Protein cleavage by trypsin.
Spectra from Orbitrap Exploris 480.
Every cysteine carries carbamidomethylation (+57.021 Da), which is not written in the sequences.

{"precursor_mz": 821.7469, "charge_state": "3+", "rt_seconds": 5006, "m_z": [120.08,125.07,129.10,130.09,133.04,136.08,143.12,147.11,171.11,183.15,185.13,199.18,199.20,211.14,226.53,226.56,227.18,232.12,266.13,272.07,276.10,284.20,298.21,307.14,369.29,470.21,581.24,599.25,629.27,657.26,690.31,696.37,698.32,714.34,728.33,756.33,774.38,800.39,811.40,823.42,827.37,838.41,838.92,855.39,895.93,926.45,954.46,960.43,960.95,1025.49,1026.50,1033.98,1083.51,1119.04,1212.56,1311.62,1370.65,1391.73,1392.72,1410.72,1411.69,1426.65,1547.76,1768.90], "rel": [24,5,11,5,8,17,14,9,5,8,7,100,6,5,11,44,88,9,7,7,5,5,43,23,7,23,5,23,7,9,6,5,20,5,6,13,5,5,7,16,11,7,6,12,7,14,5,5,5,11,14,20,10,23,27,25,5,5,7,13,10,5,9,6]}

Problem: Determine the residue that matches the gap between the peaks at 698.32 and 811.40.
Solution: Gap 113.08: leucine or isoleucine (L/I), residue mass 113.08.

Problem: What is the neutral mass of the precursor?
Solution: A neutral mass of 2462.219 Da follows from (m/z − 1.00728) × 3.

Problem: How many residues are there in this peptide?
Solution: 22 residues.

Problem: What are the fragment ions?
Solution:
- 120.08: imm F
- 129.10: y1-H2O
- 130.09: y1-NH3
- 133.04: imm C(cam)
- 136.08: imm Y
- 143.12: int(AV-CO)
- 147.11: y1
- 171.11: int(AV)
- 185.13: int(LA)
- 199.18: a2
- 227.18: b2
- 266.13: int(GAH)
- 284.20: int(LAV)
- 298.21: b3
- 307.14: y2
- 470.21: y3
- 581.24: y4-H2O
- 599.25: y4
- 698.32: y5
- 774.38: y13²⁺
- 811.40: y6
- 838.41: y15²⁺
- 895.93: y16²⁺
- 960.43: y17²⁺
- 1026.50: y8
- 1033.98: y18²⁺
- 1083.51: y19²⁺
- 1119.04: y20²⁺
- 1212.56: y10
- 1311.62: y11
- 1547.76: y13

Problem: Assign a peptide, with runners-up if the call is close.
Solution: LLAVFEDGAHVVGETNIVEYCK, probability 99%

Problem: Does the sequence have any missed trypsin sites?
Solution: Missed sites: 0.

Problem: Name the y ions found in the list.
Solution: y1, y2, y3, y4, y5, y6, y8, y10, y11, y13, y15, y16, y17, y18, y19 and y20.